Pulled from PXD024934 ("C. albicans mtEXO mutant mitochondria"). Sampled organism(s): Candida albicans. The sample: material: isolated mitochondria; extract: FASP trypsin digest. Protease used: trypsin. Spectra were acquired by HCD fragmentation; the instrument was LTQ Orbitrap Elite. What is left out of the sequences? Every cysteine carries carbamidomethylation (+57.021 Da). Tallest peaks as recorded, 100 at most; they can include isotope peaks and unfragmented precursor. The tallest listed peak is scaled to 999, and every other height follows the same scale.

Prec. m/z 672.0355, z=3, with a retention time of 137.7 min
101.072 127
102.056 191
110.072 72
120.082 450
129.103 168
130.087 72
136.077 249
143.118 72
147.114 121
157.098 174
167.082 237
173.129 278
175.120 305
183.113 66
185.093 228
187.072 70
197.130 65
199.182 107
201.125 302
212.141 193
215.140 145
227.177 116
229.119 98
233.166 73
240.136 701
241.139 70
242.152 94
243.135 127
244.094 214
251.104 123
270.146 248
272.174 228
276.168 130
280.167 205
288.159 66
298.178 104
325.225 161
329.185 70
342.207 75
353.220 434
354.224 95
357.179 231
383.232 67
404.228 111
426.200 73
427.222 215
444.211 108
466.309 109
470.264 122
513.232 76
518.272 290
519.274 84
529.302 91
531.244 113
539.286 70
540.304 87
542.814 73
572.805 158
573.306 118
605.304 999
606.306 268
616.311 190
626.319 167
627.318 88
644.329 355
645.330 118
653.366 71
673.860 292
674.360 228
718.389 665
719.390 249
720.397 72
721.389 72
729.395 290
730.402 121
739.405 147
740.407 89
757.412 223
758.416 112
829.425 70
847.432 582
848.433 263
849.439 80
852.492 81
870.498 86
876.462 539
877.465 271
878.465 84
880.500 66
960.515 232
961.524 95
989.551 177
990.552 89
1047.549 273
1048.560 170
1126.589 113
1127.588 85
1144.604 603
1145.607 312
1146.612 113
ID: ISSIQDILPSLELSNQTR (confidence 0.99)
Monoisotopic mass: 2013.0742 Da
Intensity explained: 65%
From protein: Heat shock protein 60, mitochondrial (HSP60, O74261)
Species: Candida albicans
Neutral mass: 2013.085 Da
Order not fixed by the main ion series: I1-S2, I4-Q5
Fragment assignments: immonium Q 101.072, immonium E 102.056, internal PS-CO 157.098, internal PS-H2O 167.082, a2 173.129, y1 175.120, b2-H2O 183.113, internal PS 185.093, internal IL-CO 199.182, b2 201.125, internal LE-CO 215.140, internal IL 227.177, internal DI 229.119, internal IQ 242.152, internal LE 243.135, internal QD 244.094, b3-H2O 270.146, y2 276.168, internal LPS-H2O 280.167, b3 288.159, internal LPS 298.178, internal SIQ 329.185, internal DIL 342.207, internal IQD 357.179, b4-H2O 383.232, y3 404.228, internal PSLE 427.222, internal SIQD 444.211, internal IQDI 470.264, y4 518.272, y4 M+1 519.274, b5 529.302, internal PSLEL 540.304, y10++ 572.805, y10++ M+1 573.306, y5 605.304, y5 M+1 606.306, b6-H2O 626.319, b6-H2O M+1 627.318, b6 644.329, b6 M+1 645.330, y6 718.389, y6 M+1 719.390, y6 M+2 720.397, b7-H2O 739.405, b7-H2O M+1 740.407, b7 757.412, b7 M+1 758.416, y7-H2O 829.425, y7 847.432, y7 M+1 848.433, y7 M+2 849.439, b8-H2O 852.492, b8 870.498, y8 960.515, y8 M+1 961.524, y9 1047.549, y9 M+1 1048.560, y10-H2O 1126.589, y10-H2O M+1 1127.588, y10 1144.604, y10 M+1 1145.607, y10 M+2 1146.612